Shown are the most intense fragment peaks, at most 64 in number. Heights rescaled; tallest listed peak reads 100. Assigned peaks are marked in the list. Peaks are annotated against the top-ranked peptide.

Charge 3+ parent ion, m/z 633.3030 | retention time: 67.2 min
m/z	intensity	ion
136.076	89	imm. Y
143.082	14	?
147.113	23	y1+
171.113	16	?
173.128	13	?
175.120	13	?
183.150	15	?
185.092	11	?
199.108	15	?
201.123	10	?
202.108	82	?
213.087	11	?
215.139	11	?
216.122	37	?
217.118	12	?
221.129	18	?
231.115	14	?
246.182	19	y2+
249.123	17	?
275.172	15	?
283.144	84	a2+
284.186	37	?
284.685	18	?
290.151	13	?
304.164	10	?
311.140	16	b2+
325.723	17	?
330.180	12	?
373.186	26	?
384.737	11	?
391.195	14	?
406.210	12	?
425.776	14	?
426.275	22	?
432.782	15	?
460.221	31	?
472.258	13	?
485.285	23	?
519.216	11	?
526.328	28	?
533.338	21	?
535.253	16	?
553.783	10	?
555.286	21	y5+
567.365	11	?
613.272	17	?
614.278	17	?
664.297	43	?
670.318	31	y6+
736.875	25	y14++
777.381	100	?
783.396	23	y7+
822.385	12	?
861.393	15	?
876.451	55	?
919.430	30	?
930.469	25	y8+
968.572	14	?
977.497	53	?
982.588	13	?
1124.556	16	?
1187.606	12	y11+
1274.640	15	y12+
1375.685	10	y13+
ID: FYDPTSGSLFLDGHDVK
Conf.: confident
PTMs: none; Calculated mass: 1896.8894 Da; Mass error: -1.2 ppm; Backbone bonds with an ion: 11 of 16; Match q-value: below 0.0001; Protein match: Uncharacterized protein (Esi_0007_0072, D8LS12); Measured neutral mass: 1896.887 Da; Order not shown by the fragments: F1-Y2, G7-L9, G13-D15
Looks chimeric with: AAFTVLEEMGAK (2+, m/z 633.82): 143.082 = b2+, 275.172 = y3+, 290.151 = b3+, 391.195 = b4+, 406.210 = y4+, 535.253 = y5+, 664.297 = y6+, 777.381 = y7+, 876.451 = y8+, 977.497 = y9+

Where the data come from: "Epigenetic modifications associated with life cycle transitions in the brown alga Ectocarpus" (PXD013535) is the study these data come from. Sample from Ectocarpus siliculosus. The sample: strain: Ec32; material: histones from isolated nuclei; extract: acid-extracted histones, SDS-PAGE gel band, protease digest. Digested with trypsin. MS instrument: Q Exactive HF-X | fragmentation: HCD.